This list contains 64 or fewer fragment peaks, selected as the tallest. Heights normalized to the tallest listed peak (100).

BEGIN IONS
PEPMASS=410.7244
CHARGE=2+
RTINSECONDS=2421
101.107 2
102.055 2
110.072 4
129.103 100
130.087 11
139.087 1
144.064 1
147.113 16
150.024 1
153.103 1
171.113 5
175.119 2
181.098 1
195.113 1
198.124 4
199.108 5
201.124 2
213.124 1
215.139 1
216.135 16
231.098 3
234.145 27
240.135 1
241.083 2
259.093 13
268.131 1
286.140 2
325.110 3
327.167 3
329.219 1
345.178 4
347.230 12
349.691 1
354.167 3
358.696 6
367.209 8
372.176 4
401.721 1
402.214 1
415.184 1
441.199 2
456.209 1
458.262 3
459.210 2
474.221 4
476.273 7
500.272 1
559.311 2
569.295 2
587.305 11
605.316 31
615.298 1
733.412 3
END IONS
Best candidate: SKEELSK
Conf.: 0.90
PTMs: none | Elemental formula: C34H61N9O14 | Calculated monoisotopic mass: 819.4338 Da | Precursor mass error: +0.5 ppm | Observed mass: 819.434 Da
Ion assignments: 101.107 imm(K), 102.055 imm(E), 129.103 y1-H2O, 130.087 y1-NH3, 147.113 y1, 198.124 b2-H2O, 199.108 b2-NH3, 201.124 int LS, 216.135 b2, 231.098 int EE-CO, 234.145 y2, 241.083 int EE-H2O, 259.093 int EE, 327.167 b3-H2O, 329.219 y3-H2O, 345.178 b3, 347.230 y3, 354.167 int EEL-H2O, 358.696 y6-NH3++, 367.209 y6++, 372.176 int EEL, 401.721 parent-H2O++, 402.214 parent-NH3++, 456.209 b4-H2O, 458.262 y4-H2O, 459.210 int EELS, 474.221 b4, 476.273 y4, 500.272 int KEEL, 559.311 a5, 569.295 b5-H2O, 587.305 b5, 605.316 y5, 733.412 y6

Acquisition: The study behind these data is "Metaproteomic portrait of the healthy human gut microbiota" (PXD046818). Conditions of this sample: organism: human gut metagenome; material: feces; clinical group: healthy. Protease: trypsin. Instrument: orbitrap (fragmentation by HCD).